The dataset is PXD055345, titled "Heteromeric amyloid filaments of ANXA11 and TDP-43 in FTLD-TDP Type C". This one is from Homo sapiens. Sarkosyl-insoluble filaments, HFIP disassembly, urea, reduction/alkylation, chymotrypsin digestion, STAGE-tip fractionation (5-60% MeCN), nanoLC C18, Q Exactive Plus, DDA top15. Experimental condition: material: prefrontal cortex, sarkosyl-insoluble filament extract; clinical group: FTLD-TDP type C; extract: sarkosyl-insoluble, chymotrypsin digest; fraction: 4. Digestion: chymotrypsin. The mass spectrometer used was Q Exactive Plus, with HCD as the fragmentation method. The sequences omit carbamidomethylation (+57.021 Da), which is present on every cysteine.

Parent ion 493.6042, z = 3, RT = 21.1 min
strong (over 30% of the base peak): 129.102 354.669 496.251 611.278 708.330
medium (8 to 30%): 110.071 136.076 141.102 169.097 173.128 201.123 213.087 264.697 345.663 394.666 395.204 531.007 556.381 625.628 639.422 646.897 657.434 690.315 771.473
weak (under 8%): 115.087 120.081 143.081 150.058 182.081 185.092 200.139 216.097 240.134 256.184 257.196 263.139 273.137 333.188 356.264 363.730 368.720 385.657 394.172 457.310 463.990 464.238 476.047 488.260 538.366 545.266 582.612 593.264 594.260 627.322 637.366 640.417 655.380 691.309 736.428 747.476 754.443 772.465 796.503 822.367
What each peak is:
ion	m/z
y1 +Y	182.081
y3 +GR	395.204
y4 +T	496.251
y5 +D	611.278
y6 +P	708.330
y6 2+	354.669
y7 +N	822.367
b2 +KK	257.196
b2 2+	129.102
b3 +V	356.264
b4 +T	457.310
b5 +V	556.381
b6 +T	657.434
b7 +N	771.473
y5-H2O	593.264
y6-H2O	690.315
y6-NH3	691.309
y6-H2O 2+	345.663
b5-H2O	538.366
b6-H2O	639.422
b7-NH3	754.443
internal VT-CO	173.128
internal PD-CO	185.092
internal VT	201.123
internal PD	213.087
internal TN	216.097
imm Y	136.076
Sequence: KKVTVTNPDTGRY (99%)
Mods: none | Mass error: +1.3 ppm | Share of listed intensity explained: 72% | Protein: Contactin-1 (CNTN1, Q12860) | Observed mass: 1477.791 Da